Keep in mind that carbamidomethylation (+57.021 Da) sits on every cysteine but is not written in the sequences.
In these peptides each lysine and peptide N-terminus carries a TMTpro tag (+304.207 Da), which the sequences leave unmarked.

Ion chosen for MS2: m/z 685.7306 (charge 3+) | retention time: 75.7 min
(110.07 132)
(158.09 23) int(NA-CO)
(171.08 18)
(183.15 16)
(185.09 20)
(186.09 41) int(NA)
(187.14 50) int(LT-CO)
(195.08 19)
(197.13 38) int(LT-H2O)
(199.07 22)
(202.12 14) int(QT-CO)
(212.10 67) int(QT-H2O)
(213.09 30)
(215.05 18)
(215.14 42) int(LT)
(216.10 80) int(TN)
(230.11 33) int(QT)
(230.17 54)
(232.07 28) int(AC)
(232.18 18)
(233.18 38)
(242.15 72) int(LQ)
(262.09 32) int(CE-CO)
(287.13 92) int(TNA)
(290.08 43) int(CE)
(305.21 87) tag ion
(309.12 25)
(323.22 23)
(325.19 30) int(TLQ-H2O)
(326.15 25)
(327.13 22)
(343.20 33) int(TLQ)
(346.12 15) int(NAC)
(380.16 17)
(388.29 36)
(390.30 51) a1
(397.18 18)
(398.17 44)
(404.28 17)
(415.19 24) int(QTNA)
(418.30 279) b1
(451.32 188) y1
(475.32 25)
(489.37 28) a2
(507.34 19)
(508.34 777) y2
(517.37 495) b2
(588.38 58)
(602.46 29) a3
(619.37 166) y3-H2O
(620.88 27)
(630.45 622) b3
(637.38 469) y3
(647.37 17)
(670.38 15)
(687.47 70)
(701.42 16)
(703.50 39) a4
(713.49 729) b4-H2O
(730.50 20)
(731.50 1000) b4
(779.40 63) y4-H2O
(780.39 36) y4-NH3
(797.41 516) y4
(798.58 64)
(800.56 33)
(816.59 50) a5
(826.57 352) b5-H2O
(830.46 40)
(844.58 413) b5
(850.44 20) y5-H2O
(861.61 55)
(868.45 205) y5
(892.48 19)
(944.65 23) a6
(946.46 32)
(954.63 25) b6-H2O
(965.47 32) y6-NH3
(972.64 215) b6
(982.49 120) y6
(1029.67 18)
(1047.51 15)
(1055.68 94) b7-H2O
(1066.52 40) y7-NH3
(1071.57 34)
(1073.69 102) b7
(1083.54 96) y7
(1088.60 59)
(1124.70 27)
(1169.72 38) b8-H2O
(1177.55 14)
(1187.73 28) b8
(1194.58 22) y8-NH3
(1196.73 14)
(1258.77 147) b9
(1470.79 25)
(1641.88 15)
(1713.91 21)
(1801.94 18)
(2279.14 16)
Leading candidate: LVLTLQTNACEGK
Match probability: 0.99
Modified residues: only the fixed ones | Formula: C77[13C]14H157N19[15N]4O27S | Error: +0.4 ppm | Bonds covered: 12 of 12 | Source protein: Neuroendocrine convertase 2 (Pcsk2, P28841) | Position in protein: 484-496 | Taxon: Rattus norvegicus | Order taken from the database: none

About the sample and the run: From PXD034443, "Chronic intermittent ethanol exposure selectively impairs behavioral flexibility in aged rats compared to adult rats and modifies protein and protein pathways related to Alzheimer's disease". Organism of origin: Rattus norvegicus. Conditions of this sample: material: hippocampus; time: aged (70 weeks old at start); tmt mix: ethanol gavage and water gavage rats; fraction: 16. For digestion, trypsin was used. MS used: Q Exactive HF.